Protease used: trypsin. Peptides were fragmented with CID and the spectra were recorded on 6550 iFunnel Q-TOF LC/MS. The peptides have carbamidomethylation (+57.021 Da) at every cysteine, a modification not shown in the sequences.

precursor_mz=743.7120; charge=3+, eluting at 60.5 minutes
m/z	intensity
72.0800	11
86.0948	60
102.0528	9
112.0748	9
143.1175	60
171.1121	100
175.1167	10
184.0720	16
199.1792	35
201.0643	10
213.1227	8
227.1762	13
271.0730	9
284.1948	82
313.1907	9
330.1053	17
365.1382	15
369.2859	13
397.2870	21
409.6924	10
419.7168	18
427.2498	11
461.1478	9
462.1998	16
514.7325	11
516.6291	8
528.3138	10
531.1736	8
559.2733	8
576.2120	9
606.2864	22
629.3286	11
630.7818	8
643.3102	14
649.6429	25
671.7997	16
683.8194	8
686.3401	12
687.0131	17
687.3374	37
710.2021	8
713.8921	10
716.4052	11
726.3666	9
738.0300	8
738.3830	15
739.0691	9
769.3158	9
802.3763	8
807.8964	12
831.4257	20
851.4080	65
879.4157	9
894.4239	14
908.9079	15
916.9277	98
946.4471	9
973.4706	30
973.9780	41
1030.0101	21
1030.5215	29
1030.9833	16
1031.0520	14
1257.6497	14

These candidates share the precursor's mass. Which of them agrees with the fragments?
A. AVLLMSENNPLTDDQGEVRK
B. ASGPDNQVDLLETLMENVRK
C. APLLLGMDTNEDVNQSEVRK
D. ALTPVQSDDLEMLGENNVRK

Option: A; peptide: AVLLMSENNPLTDDQGEVRK.

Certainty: near certain, 99%
Fragment matches: y6 at 716.41, y7 +D at 831.43, y8 +D at 946.45, y11 +PLT at 1257.65, y11²⁺ at 629.33, y12²⁺ +N at 686.34, y14²⁺ +EN at 807.90, y15²⁺ +S at 851.41, y16²⁺ +M at 916.93, y17²⁺ +L at 973.47, y18²⁺ +L at 1030.01, y18³⁺ at 687.01, b2 +AV at 171.11, b3 +L at 284.19, b4 +L at 397.29, b5 +M at 528.31, a2 at 143.12, a4 at 369.29, p-NH3³⁺ at 738.03, int(LL-CO) at 199.18, int(LL) at 227.18, V immonium at 72.08, L/I immonium at 86.09, y17²⁺ iso1 at 973.98